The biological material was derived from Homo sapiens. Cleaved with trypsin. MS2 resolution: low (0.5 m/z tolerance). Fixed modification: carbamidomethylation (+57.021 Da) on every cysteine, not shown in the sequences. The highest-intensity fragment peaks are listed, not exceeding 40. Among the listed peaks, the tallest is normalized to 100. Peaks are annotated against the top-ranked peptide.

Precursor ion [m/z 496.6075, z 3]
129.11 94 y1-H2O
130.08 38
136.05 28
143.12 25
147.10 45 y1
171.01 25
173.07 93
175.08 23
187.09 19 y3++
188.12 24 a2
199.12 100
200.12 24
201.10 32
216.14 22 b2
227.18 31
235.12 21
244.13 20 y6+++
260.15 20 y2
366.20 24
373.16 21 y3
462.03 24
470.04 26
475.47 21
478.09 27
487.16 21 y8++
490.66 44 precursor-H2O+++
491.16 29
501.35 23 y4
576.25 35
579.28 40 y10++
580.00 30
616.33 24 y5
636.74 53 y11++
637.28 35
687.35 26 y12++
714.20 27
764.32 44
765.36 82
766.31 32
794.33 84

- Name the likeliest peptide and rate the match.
  * NTDGKQDLDKLIK 99%

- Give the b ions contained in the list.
  b2.

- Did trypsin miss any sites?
  2 left uncut: after K5 and K10.

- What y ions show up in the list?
  y1, y2, y3, y4, y5, y6, y8, y10, y11 and y12.